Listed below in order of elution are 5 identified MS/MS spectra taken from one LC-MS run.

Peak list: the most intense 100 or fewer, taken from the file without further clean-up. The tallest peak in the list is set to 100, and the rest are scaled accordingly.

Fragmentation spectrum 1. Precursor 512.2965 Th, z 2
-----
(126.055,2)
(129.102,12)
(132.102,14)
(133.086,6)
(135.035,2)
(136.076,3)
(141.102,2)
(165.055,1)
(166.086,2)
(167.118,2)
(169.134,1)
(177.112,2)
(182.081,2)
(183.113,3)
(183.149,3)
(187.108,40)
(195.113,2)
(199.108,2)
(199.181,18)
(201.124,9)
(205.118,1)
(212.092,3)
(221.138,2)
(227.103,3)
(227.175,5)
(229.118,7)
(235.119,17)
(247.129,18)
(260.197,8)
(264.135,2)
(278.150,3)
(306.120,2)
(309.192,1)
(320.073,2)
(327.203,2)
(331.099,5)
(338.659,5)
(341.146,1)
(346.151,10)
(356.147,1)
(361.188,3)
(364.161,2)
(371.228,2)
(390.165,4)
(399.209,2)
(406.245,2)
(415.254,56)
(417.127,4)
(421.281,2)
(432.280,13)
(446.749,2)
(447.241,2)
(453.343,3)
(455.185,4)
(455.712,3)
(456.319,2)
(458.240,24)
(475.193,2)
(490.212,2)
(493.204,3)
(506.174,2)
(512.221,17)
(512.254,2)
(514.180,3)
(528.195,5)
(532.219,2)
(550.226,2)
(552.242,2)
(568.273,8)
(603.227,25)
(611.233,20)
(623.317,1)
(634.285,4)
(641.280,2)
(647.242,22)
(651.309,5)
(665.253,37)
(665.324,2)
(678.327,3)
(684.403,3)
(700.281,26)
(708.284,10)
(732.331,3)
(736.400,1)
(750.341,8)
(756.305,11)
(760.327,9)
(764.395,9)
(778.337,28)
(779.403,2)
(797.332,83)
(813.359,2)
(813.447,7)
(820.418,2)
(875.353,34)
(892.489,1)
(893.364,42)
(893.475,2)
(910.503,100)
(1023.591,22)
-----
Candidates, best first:
1) IPENNPVKL (99%)
Precursor mass error: +2.3 ppm; Share of listed intensity explained: 18%; Organism: Homo sapiens
Fragment matches:
* 132.102 = y1 +L
* 260.197 = y2 +K
* 456.319 = y4 +PV
* 684.403 = y6 +NN
* 813.447 = y7 +E
* 910.503 = y8 +P
* 568.273 = b5
* 665.324 = b6 +P
* 764.395 = b7 +V
* 892.489 = b8 +K
* 446.749 = b8++
* 893.475 = y8-NH3
* 447.241 = y8-NH3++
* 183.149 = a2
* 736.400 = a7
Probably mixed in: HPEEGDLDL (2+, m/z 512.73): b2 235.119, y2 247.129, b3 364.161, b4 493.204, b5 550.226, b6 665.253, b7 778.337, b8 893.364

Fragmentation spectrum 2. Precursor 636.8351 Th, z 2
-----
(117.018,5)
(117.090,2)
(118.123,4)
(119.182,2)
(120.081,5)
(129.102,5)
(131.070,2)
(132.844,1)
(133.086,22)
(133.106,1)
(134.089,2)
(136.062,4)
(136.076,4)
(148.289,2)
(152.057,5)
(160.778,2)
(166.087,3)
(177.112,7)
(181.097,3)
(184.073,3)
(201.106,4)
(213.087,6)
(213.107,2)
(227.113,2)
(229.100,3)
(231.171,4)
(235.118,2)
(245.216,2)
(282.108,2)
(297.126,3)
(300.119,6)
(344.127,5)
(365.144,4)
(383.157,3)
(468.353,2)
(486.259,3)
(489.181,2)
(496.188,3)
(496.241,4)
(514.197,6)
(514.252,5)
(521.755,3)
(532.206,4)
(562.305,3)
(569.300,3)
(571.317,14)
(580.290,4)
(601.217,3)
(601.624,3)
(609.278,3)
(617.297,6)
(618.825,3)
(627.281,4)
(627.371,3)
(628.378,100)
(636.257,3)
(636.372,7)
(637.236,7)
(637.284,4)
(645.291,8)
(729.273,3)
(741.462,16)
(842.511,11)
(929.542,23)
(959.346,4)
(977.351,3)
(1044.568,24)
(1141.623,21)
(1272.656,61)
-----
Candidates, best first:
1) MPDSTLPGSRVL (99%)
Precursor mass error: +1.0 ppm; Share of listed intensity explained: 67%; Organism: Homo sapiens
Fragment matches:
* 231.171 = y2 +VL
* 628.378 = y6
* 741.462 = y7 +L
* 842.511 = y8 +T
* 929.542 = y9 +S
* 1044.568 = y10 +D
* 1141.623 = y11 +P
* 571.317 = y11++
* 229.100 = b2 +MP
* 344.127 = b3 +D
* 532.206 = b5 +ST
* 645.291 = b6 +L
* 521.755 = b10++
* 562.305 = y11-H2O++
* 514.197 = b5-H2O
* 627.281 = b6-H2O
* 201.106 = a2
* 617.297 = a6
* 1272.656 = parent
* 213.087 = internal PD
* 282.108 = internal PDS-H2O
* 300.119 = internal PDS
* 514.252 = internal PDSTL

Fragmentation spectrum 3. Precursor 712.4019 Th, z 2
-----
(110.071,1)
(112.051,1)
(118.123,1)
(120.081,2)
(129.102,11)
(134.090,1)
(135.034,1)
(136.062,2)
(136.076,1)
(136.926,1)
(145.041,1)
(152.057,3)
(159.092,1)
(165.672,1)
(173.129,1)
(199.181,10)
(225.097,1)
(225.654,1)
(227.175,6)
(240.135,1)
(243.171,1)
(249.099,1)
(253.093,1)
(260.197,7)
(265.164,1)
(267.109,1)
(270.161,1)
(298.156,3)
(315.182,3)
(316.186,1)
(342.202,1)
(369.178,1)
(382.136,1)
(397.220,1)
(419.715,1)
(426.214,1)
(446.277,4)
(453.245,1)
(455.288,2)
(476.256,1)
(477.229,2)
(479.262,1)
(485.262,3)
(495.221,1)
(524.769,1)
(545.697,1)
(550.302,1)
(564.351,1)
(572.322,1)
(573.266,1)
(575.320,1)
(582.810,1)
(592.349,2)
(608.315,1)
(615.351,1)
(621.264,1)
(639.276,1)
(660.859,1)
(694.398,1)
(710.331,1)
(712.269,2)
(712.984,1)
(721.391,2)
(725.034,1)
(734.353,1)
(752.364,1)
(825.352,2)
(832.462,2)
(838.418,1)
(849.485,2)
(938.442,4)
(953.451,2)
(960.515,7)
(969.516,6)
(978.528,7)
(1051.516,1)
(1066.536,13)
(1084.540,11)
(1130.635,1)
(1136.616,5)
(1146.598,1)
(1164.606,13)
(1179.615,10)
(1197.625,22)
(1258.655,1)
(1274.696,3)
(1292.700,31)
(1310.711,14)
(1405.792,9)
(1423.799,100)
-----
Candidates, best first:
1) ILLDHEKEWKL (99%)
Precursor mass error: +1.5 ppm; Share of listed intensity explained: 81%; Organism: Homo sapiens
Fragment matches:
* 260.197 = y2 +KL
* 446.277 = y3 +W
* 575.320 = y4 +E
* 832.462 = y6 +EK
* 969.516 = y7 +H
* 485.262 = y7++
* 1084.540 = y8 +D
* 1197.625 = y9 +L
* 1310.711 = y10 +L
* 227.175 = b2 +IL
* 455.288 = b4 +LD
* 592.349 = b5 +H
* 721.391 = b6 +E
* 849.485 = b7 +K
* 978.528 = b8 +E
* 1164.606 = b9 +W
* 582.810 = b9++
* 1292.700 = b10 +K
* 243.171 = y2-NH3
* 476.256 = y7-H2O++
* 1066.536 = y8-H2O
* 1179.615 = y9-H2O
* 960.515 = b8-H2O
* 1146.598 = b9-H2O
* 1274.696 = b10-H2O
* 199.181 = a2
* 564.351 = a5
* 1136.616 = a9
* 1423.799 = parent
* 225.097 = internal DH-CO
* 249.099 = internal HE-H2O
* 253.093 = internal DH
* 267.109 = internal HE
* 315.182 = internal WK
* 342.202 = internal LLD
* 382.136 = internal DHE
* 479.262 = internal LLDH
* 495.221 = internal LDHE
* 572.322 = internal KEWK
* 573.266 = internal EKEW
* 110.071 = H immonium
* 159.092 = W immonium
* 316.186 = internal WK isotope

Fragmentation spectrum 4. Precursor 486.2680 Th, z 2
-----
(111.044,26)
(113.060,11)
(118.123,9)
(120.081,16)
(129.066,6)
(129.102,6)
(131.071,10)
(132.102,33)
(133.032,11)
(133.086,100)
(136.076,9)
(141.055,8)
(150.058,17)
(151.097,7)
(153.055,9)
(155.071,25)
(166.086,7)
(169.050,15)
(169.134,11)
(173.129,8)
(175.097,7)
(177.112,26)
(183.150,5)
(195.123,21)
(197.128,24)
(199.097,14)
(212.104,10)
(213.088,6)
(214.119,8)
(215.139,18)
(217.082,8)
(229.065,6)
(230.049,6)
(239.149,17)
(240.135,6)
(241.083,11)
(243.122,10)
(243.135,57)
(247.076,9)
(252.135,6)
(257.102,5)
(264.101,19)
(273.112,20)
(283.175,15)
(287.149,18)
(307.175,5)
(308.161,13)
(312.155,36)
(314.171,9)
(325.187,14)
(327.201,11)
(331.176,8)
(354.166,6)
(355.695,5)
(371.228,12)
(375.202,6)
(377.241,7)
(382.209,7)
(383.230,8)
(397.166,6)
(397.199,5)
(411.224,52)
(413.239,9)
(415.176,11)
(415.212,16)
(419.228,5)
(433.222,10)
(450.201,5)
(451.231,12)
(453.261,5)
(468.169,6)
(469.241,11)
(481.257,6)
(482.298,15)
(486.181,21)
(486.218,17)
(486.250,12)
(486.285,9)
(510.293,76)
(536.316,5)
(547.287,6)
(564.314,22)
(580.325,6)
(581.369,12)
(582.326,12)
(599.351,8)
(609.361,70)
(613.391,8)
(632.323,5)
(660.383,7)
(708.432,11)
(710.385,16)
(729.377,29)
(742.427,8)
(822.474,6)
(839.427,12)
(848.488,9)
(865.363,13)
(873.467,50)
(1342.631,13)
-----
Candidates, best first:
1) VPVDVVVNM (98%)
Precursor mass error: +5.9 ppm; Share of listed intensity explained: 26%; Organism: Homo sapiens
Fragment matches:
* 150.058 = y1 +M
* 264.101 = y2 +N
* 197.128 = b2 +VP
* 411.224 = b4 +VD
* 510.293 = b5 +V
* 609.361 = b6 +V
* 708.432 = b7 +V
* 822.474 = b8 +N
* 247.076 = y2-NH3
* 169.134 = a2
* 383.230 = a4
* 482.298 = a5
* 581.369 = a6
* 312.155 = internal PVD
* 314.171 = internal VDV
* 413.239 = internal VDVV

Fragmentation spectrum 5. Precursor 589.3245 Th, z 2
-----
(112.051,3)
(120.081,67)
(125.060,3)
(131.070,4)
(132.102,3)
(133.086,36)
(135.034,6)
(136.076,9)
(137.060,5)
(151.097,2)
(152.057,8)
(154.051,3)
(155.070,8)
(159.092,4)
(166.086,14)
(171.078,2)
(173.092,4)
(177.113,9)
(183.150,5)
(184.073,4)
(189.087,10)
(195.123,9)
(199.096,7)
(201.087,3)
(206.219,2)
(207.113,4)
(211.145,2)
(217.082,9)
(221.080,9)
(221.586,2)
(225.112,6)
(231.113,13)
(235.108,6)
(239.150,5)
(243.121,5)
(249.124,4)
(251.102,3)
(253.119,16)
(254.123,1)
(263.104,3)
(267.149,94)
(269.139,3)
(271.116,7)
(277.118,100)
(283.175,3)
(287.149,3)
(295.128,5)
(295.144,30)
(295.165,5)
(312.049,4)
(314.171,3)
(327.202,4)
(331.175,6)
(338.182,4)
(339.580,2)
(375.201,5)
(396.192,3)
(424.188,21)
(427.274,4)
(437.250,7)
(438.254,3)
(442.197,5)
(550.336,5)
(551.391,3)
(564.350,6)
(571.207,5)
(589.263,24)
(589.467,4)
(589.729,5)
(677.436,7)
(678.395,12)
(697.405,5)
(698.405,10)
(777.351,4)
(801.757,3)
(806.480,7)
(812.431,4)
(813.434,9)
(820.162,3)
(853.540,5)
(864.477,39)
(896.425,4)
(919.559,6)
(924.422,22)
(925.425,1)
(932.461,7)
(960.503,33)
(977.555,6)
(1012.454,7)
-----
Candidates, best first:
1) EAIWQRVYL (90%)
Precursor mass error: +4.5 ppm; Share of listed intensity explained: 10%; Organism: Homo sapiens
Fragment matches:
* 132.102 = y1 +L
* 295.165 = y2 +Y
* 550.336 = y4 +RV
* 678.395 = y5 +Q
* 864.477 = y6 +W
* 977.555 = y7 +I
* 201.087 = b2 +EA
* 314.171 = b3 +I
* 173.092 = a2
* 136.076 = Y immonium
* 159.092 = W immonium

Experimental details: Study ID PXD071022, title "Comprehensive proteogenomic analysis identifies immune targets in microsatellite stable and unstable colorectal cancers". organism=Homo sapiens. Conditions of this sample: material: primary tumor tissue (rectum); clinical group: rectum adenocarcinoma; extract: HLA class I peptides (W6/32 immunoprecipitation). The peptides went into the measurement without being digested by a protease. Tandem mass spectra were obtained on Orbitrap Ascend.